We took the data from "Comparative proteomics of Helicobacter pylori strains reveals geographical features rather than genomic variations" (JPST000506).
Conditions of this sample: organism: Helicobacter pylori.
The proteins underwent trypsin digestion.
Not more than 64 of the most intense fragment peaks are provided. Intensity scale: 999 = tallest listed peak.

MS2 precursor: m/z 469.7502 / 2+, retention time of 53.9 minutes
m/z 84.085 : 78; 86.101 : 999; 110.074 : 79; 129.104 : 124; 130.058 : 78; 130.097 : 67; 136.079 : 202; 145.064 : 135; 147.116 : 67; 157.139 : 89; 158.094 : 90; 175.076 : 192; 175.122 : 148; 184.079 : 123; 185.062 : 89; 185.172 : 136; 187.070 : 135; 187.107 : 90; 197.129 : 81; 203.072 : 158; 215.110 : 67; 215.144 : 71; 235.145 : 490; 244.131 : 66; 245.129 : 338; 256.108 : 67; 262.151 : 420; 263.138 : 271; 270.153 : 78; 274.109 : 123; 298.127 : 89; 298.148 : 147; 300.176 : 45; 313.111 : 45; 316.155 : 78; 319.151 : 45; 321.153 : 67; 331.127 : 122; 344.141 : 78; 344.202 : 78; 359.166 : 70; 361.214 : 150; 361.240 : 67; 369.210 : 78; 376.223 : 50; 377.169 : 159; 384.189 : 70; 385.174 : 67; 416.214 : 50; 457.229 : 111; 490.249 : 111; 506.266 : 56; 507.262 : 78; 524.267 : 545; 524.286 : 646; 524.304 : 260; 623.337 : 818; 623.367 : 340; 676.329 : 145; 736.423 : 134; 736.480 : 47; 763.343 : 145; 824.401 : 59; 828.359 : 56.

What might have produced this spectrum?
DSIVYVSR (99%)

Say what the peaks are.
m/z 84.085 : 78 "?"; 86.101 : 999 "?"; 110.074 : 79 "?"; 129.104 : 124 "?"; 130.058 : 78 "?"; 130.097 : 67 "?"; 136.079 : 202 "?"; 145.064 : 135 "?"; 147.116 : 67 "?"; 157.139 : 89 "?"; 158.094 : 90 "y1-NH3+"; 175.076 : 192 "?"; 175.122 : 148 "y1+"; 184.079 : 123 "?"; 185.062 : 89 "?"; 185.172 : 136 "?"; 187.070 : 135 "?"; 187.107 : 90 "?"; 197.129 : 81 "?"; 203.072 : 158 "?"; 215.110 : 67 "?"; 215.144 : 71 "?"; 235.145 : 490 "?"; 244.131 : 66 "?"; 245.129 : 338 "y2-NH3+"; 256.108 : 67 "?"; 262.151 : 420 "y2+"; 263.138 : 271 "?"; 270.153 : 78 "?"; 274.109 : 123 "?"; 298.127 : 89 "?"; 298.148 : 147 "?"; 300.176 : 45 "?"; 313.111 : 45 "?"; 316.155 : 78 "b3+"; 319.151 : 45 "?"; 321.153 : 67 "?"; 331.127 : 122 "?"; 344.141 : 78 "?"; 344.202 : 78 "?"; 359.166 : 70 "?"; 361.214 : 150 "y3+"; 361.240 : 67 "?"; 369.210 : 78 "?"; 376.223 : 50 "int(IVY)"; 377.169 : 159 "?"; 384.189 : 70 "?"; 385.174 : 67 "?"; 416.214 : 50 "?"; 457.229 : 111 "?"; 490.249 : 111 "?"; 506.266 : 56 "y4-H2O+"; 507.262 : 78 "y4-NH3+"; 524.267 : 545 "?"; 524.286 : 646 "y4+"; 524.304 : 260 "?"; 623.337 : 818 "?"; 623.367 : 340 "?"; 676.329 : 145 "?"; 736.423 : 134 "y6+"; 736.480 : 47 "?"; 763.343 : 145 "?"; 824.401 : 59 "?"; 828.359 : 56 "?".